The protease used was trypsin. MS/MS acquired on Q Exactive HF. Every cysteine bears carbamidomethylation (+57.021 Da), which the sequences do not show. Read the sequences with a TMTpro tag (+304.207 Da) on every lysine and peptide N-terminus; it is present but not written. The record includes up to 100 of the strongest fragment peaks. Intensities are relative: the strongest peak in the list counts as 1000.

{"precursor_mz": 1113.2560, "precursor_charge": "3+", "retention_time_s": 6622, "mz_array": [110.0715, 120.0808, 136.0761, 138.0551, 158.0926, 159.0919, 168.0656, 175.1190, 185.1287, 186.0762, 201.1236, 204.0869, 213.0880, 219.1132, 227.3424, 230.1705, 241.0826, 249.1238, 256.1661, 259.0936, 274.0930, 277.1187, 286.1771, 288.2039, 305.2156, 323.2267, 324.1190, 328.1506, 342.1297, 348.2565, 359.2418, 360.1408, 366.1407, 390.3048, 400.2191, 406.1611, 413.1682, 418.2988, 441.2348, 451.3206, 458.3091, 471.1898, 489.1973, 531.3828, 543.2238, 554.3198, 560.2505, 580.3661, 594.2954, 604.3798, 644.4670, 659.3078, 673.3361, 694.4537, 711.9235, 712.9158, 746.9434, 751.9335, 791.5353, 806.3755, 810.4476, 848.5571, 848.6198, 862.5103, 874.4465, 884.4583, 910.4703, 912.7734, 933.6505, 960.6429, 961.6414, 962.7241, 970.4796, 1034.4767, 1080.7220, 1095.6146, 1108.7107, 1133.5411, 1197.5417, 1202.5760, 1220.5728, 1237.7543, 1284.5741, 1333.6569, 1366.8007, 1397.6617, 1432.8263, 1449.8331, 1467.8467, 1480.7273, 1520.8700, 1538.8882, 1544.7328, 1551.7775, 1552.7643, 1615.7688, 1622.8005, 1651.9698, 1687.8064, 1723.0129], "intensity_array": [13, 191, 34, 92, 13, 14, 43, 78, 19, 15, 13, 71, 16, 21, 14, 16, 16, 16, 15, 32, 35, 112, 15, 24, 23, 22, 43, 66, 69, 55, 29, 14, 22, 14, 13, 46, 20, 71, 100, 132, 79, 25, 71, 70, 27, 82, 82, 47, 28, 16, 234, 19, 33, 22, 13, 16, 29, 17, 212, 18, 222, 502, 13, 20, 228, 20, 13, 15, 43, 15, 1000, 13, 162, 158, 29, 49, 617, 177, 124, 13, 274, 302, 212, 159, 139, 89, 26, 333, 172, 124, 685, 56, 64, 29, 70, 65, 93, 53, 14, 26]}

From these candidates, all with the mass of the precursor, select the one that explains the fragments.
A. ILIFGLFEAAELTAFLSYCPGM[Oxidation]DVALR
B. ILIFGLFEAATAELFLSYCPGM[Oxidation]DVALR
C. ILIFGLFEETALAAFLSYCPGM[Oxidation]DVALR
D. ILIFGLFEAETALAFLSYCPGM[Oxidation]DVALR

(C)

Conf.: 99%
Identified fragments:
* 175.1190 = y1 +R
* 288.2039 = y2 +L
* 359.2418 = y3 +A
* 458.3091 = y4 +V
* 874.4465 = y8
* 1034.4767 = y9 +C
* 1197.5417 = y10 +Y
* 1284.5741 = y11 +S
* 1397.6617 = y12 +L
* 1544.7328 = y13 +F
* 1615.7688 = y14 +A
* 418.2988 = b1 +I
* 531.3828 = b2 +L
* 644.4670 = b3 +I
* 791.5353 = b4 +F
* 848.5571 = b5 +G
* 961.6414 = b6 +L
* 1108.7107 = b7 +F
* 1237.7543 = b8 +E
* 1366.8007 = b9 +E
* 1467.8467 = b10 +T
* 1538.8882 = b11 +A
* 1651.9698 = b12 +L
* 1723.0129 = b13 +A
* 158.0926 = y1-NH3
* 810.4476 = y8-CH4SO
* 970.4796 = y9-CH4SO
* 1133.5411 = y10-CH4SO
* 1220.5728 = y11-CH4SO
* 1333.6569 = y12-CH4SO
* 1480.7273 = y13-CH4SO
* 1622.8005 = y15-CH4SO
* 1449.8331 = b10-H2O
* 1520.8700 = b11-H2O
* 390.3048 = a1
* 933.6505 = a6
* 1080.7220 = a7
* 185.1287 = int. AL
* 201.1236 = int. LS
* 219.1132 = int. AF
* 241.0826 = int. EE-H2O
* 249.1238 = int. FE-CO
* 256.1661 = int. ALA
* 259.0936 = int. EE
* 277.1187 = int. FE
* 286.1771 = int. TAL
* 342.1297 = int. EET-H2O
* 360.1408 = int. EET
* 406.1611 = int. FEE
* 120.0808 = immonium F
* 136.0761 = immonium Y
* 305.2156 = tag ion